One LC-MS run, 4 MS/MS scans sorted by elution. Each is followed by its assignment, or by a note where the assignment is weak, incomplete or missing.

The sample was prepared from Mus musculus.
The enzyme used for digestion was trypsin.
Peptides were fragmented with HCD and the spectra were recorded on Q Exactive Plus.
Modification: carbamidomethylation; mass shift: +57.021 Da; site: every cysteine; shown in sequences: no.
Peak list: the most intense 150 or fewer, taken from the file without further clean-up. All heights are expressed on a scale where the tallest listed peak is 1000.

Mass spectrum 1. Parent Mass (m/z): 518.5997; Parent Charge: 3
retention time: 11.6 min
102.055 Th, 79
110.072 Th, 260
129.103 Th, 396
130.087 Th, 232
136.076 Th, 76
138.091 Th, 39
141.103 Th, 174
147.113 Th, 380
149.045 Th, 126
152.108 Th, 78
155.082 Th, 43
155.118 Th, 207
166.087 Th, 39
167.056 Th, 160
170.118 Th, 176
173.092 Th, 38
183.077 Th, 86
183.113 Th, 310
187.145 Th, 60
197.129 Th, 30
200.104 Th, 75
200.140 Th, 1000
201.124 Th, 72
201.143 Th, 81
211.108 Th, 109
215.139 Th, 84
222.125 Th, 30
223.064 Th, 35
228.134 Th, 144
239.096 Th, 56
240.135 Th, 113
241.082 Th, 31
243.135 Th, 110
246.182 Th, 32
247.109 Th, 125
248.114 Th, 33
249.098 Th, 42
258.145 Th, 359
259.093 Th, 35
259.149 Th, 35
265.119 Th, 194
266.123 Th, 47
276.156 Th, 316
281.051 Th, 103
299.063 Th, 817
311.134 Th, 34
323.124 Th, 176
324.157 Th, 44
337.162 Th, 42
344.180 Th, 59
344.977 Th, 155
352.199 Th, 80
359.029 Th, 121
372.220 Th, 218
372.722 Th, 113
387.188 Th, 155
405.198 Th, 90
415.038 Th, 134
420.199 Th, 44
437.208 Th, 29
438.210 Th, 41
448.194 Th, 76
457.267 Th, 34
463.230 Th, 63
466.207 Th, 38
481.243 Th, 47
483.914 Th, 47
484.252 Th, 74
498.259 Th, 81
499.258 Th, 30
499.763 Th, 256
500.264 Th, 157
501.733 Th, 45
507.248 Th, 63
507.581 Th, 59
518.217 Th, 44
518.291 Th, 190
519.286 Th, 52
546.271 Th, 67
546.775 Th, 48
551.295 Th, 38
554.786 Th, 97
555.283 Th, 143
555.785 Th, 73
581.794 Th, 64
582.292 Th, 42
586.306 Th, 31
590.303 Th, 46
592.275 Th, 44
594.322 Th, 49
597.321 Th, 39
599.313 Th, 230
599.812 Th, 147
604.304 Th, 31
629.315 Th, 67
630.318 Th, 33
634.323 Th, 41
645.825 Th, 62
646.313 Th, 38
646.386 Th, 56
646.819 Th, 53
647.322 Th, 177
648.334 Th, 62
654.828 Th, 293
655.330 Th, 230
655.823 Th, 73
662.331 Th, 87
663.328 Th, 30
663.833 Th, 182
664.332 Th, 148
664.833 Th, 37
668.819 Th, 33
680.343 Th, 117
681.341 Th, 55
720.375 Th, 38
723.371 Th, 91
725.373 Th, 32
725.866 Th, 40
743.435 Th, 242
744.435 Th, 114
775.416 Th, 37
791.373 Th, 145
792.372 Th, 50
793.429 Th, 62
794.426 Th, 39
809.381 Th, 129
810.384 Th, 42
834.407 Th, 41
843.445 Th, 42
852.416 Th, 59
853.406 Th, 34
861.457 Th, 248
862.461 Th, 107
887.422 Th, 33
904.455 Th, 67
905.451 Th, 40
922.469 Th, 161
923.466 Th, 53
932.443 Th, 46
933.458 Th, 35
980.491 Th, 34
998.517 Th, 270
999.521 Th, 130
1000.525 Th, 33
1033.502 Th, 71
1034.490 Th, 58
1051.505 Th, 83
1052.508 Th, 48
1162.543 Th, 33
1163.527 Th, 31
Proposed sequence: NLEAQHK[+86.0368]ELEEK
Reliability: 0.90
Bonds covered: 9 of 11 | Measured neutral mass: 1552.777 Da | Stretches of unproven order: A4-Q5, E8-L9
Annotated peaks:
102.055 immonium E
110.072 immonium H
129.103 y1-18
130.087 y1-17
147.113 y1
200.140 a2
201.143 a2 isotope
211.108 b2-17
228.134 b2
258.145 y2-18
259.149 y2-18 isotope
276.156 y2
337.162 int AQH
387.188 y3-18
405.198 y3
457.267 int K[+86.0368]EL
463.230 int HK[+86.0368]E-18
466.207 int EAQH
481.243 int HK[+86.0368]E
499.763 y7^2
500.264 y7^2 isotope
551.295 int AQHK[+86.0368]
554.786 y8-18^2
555.283 y8-17^2
555.785 y8-17^2 isotope
586.306 int K[+86.0368]ELE
590.303 y9-18^2
594.322 int HK[+86.0368]EL
599.313 y9^2
599.812 y9^2 isotope
629.315 y5-18
630.318 y5-18 isotope
647.322 y5
654.828 y10-18^2
655.330 y10-18^2 isotope
663.833 y10^2
664.332 y10^2 isotope
664.833 y10^2 2nd isotope
720.375 y11^2
843.445 y6-18
861.457 y6
862.461 y6 isotope
998.517 y7
999.521 y7 isotope
1000.525 y7 2nd isotope

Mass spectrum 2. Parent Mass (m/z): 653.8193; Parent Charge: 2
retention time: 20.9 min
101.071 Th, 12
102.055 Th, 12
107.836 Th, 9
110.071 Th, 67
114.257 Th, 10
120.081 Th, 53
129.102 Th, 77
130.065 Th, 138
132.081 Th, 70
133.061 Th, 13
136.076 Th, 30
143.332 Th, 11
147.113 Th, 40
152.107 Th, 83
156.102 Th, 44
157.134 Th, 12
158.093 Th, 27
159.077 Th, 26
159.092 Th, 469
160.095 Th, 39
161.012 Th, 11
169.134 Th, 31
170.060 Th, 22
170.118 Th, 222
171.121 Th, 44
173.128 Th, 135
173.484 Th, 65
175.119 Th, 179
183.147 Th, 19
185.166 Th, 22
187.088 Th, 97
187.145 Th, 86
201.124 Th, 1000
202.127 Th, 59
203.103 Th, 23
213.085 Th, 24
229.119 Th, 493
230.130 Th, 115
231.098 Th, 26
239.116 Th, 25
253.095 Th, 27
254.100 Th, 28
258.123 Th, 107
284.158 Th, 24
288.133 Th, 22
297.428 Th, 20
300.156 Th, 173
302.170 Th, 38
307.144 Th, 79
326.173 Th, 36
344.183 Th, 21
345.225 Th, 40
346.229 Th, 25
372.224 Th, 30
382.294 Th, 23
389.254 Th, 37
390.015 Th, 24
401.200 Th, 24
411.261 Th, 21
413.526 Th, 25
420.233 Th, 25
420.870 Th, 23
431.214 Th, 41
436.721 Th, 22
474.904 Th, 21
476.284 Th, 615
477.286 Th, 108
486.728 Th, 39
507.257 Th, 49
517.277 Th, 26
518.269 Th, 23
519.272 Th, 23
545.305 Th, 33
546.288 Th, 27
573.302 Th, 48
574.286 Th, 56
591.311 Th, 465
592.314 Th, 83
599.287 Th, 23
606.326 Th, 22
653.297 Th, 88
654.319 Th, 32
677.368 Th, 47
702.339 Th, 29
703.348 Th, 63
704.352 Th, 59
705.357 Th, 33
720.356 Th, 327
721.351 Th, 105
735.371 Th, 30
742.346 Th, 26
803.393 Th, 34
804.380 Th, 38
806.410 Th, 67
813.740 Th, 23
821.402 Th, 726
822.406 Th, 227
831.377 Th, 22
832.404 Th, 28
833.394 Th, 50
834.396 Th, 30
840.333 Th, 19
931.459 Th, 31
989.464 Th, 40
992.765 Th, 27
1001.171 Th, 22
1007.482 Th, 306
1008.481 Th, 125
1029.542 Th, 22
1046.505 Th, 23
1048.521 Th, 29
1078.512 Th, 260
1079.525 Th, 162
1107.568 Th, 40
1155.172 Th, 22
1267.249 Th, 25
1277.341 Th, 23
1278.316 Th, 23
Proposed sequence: DIAWTEDSK[+86.0368]R
Reliability: 0.90
Bonds covered: 8 of 9 | Measured neutral mass: 1305.624 Da | Stretches of unproven order: D1-I2
Annotated peaks:
102.055 immonium E
158.093 y1-17
159.092 immonium W
160.095 immonium W isotope
175.119 y1
201.124 a2
202.127 a2 isotope
203.103 int TE-28
213.085 int TE-18
229.119 b2
230.130 int AW-28
231.098 int TE
258.123 int AW
288.133 int WT
300.156 b3
302.170 int SK[+86.0368]
372.224 y2-17
389.254 y2
476.284 y3
477.286 y3 isotope
573.302 y4-18
574.286 y4-17
591.311 y4
592.314 y4 isotope
702.339 y5-18
720.356 y5
803.393 y6-18
804.380 y6-17
821.402 y6
822.406 y6 isotope
989.464 y7-18
1007.482 y7
1008.481 y7 isotope
1078.512 y8

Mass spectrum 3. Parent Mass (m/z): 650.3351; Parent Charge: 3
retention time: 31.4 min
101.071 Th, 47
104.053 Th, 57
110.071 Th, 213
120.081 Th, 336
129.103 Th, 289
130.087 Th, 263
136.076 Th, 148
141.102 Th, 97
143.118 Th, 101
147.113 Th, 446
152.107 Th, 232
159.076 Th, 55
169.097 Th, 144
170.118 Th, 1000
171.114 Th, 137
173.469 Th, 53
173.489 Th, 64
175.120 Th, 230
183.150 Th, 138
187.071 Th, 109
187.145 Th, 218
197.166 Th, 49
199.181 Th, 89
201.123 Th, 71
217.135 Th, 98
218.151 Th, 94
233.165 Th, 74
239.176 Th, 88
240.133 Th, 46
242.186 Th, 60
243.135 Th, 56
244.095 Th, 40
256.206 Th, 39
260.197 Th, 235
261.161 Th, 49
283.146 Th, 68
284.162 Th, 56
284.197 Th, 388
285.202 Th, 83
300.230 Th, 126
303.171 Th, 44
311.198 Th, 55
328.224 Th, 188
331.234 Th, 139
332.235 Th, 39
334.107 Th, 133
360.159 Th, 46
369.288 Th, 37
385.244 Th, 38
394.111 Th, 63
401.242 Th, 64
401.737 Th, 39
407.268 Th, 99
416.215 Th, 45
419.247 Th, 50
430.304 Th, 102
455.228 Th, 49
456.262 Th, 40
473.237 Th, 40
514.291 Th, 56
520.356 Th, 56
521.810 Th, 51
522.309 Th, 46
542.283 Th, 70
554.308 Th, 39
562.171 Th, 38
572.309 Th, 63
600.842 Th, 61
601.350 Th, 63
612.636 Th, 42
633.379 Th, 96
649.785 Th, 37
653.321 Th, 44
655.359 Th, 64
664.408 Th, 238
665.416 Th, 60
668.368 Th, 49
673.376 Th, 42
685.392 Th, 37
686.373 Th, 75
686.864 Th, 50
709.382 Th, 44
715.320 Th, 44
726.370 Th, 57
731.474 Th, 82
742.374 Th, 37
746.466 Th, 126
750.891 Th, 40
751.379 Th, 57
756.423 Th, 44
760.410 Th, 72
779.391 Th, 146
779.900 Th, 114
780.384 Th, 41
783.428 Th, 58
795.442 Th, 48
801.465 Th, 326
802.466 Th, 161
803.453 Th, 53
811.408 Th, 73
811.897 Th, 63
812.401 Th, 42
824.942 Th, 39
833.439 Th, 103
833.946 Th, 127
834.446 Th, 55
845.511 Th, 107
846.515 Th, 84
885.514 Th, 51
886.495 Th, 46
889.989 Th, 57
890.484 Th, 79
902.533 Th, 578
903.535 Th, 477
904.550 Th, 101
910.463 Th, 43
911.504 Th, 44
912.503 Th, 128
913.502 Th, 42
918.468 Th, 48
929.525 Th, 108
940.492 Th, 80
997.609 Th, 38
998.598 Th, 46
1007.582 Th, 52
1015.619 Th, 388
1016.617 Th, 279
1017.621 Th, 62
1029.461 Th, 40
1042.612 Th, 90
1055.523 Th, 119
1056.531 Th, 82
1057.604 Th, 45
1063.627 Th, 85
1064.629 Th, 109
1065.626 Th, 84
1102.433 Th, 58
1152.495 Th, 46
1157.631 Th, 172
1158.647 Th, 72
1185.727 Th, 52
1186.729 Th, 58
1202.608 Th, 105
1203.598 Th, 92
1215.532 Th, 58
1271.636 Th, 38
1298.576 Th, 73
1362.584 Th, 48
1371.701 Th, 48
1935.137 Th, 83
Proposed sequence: LK[+86.0368]GEMM[+15.9949]DLQHGSLFLK
Reliability: 0.50
Could also be: LK[+86.0368]GEM[+15.9949]MDLQHGSLFLK, probability 0.40
Measured neutral mass: 1947.983 Da
Annotated peaks (first sequence):
101.071 immonium Q
104.053 immonium M
110.071 immonium H
120.081 immonium F
129.103 y1-18
130.087 y1-17
147.113 y1
242.186 y2-18
260.197 y2
300.230 a2
311.198 b2-17
328.224 b2
385.244 b3
394.111 int MM[+15.9949]D
401.242 y7^2
407.268 y3
456.262 y8-18^2
514.291 b4
520.356 y4
521.810 y9^2
522.309 y9^2 isotope
664.408 y6
665.416 y6 isotope
715.320 b12^2
779.391 y14-64^2
801.465 y7
802.466 y7 isotope
811.408 y14^2
911.504 y8-18
912.503 y8-17
913.502 y8-17 isotope
918.468 y15^2
929.525 y8
1042.612 y9
1157.631 y10

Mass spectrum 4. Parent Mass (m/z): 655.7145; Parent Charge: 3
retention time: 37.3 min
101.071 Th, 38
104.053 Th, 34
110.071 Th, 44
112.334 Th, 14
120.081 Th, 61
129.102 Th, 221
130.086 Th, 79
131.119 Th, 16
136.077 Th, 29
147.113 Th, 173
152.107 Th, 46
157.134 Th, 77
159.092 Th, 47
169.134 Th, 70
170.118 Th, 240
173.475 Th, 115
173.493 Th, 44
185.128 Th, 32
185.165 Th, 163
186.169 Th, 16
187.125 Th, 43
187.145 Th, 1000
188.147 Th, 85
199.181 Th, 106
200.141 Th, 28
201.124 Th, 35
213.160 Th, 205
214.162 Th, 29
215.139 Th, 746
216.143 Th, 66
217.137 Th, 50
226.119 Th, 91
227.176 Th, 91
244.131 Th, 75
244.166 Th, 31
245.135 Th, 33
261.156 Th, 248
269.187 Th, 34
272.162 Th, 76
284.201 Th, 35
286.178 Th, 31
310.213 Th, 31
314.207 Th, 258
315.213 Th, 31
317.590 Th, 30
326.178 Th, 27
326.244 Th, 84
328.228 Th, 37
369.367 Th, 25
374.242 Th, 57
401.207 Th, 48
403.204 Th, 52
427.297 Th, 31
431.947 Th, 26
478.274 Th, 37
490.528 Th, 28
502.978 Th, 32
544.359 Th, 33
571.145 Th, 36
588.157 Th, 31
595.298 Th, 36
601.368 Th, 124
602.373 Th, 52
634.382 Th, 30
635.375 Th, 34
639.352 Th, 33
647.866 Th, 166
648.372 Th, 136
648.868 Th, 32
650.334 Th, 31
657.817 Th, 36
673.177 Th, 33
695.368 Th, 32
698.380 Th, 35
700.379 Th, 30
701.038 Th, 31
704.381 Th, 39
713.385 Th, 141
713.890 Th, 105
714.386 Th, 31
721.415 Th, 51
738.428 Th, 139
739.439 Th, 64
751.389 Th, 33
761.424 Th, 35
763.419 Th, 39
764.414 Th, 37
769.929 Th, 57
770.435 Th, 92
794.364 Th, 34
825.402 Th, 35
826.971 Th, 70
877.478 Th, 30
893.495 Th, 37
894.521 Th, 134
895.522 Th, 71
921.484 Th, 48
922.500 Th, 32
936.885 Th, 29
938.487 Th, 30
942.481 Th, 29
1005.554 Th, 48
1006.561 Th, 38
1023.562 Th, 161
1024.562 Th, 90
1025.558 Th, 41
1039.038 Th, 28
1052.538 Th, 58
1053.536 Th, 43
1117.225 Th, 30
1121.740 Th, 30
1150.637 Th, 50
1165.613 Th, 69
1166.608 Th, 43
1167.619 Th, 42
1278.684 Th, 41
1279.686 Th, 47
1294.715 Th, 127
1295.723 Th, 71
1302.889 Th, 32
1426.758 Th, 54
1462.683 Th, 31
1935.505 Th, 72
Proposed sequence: TLVLLMGK[+86.0368]EGVHGGLINK
Reliability: 0.90
Bonds covered: 13 of 17 | Measured neutral mass: 1964.122 Da | Stretches of unproven order: T1-L2, G7-K8, G10-V11
Annotated peaks:
104.053 immonium M
110.071 immonium H
129.102 y1-18
130.086 y1-17
147.113 y1
185.165 int LV-28
186.169 int LV-28 isotope
187.145 a2
188.147 a2 isotope
199.181 int LL-28
213.160 int LV
214.162 int LV isotope
215.139 b2
216.143 b2 isotope
217.137 int LM-28
227.176 int LL
244.131 y2-17
244.166 y4^2
245.135 int LM
261.156 y2
272.162 int GK[+86.0368]
314.207 b3
315.213 b3 isotope
326.244 int LVL
374.242 y3
401.207 int GK[+86.0368]E
403.204 int MGK[+86.0368]
427.297 b4
601.368 y6
602.373 y6 isotope
639.352 y12-17^2
647.866 y12^2
648.372 y12^2 isotope
648.868 y12^2 2nd isotope
704.381 y13-18^2
713.385 y13^2
713.890 y13^2 isotope
714.386 y13^2 2nd isotope
738.428 y7
769.929 y14^2
770.435 y14^2 isotope
894.521 y9
895.522 y9 isotope
1005.554 y10-18
1006.561 y10-18 isotope
1023.562 y10
1024.562 y10 isotope
1025.558 y10 2nd isotope
1294.715 y12
1295.723 y12 isotope